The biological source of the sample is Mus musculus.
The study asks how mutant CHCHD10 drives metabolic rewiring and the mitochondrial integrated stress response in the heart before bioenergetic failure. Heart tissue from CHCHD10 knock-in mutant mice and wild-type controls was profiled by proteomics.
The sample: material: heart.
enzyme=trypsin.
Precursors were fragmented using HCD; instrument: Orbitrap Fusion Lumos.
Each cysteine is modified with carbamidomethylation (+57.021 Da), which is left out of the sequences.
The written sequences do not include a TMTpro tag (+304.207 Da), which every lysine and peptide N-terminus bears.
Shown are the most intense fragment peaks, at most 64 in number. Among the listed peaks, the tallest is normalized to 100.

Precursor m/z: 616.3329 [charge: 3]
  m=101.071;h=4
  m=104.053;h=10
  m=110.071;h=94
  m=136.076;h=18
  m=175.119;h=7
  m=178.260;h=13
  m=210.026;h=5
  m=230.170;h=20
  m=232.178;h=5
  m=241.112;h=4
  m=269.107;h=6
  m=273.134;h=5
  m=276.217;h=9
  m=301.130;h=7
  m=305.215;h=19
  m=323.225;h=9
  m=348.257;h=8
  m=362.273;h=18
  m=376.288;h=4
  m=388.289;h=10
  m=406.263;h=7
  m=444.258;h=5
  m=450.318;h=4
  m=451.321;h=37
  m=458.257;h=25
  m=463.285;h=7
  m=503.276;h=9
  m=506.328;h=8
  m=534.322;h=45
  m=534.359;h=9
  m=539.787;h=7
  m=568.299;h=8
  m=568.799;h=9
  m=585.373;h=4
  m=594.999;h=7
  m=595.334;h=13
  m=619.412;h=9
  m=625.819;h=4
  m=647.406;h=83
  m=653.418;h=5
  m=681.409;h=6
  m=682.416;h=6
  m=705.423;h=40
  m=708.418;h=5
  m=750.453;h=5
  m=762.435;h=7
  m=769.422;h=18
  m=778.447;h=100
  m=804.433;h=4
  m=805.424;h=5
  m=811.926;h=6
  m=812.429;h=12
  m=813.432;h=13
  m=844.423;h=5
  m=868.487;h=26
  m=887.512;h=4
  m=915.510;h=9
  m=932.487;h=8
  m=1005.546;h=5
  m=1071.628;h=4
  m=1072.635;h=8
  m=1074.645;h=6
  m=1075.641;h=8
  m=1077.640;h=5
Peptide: TGAIMHYGNM(ox)K - confident
Chemical formula: C68[13C]14H133N17[15N]4O22S2
Theoretical neutral mass: 1845.9727 Da
Precursor mass error: +2.3 ppm
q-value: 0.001
Protein's organism: Mus musculus
Cleavage: one end was not made by the enzyme
Peak identities: b5 (778.447) | immonium H (110.071) | b4 (647.406) | b3 (534.322) | y4-64 (705.423) | y1 (451.321) | y5-64 (868.487) | b6^2+ (458.257) | cleaved tag (305.215) | y4 (769.422) | immonium Y (136.076) | p-64^3+ isotope (595.334) | immonium M (104.053) | y2-64 (534.359) | a4 (619.412) | b8^2+ isotope (568.799) | b6 (915.510) | b8^2+ (568.299) | y5 (932.487) | a3 (506.328) | b7^2+ (539.787) | b1 (406.263) | HY internal (301.130) | b2 (463.285) | p-64^3+ (594.999) | MH internal (269.107) | HY-28 internal (273.134) | a5 (750.453) | y6-64 (1005.546) | a6 (887.512) | MH-28 internal (241.112)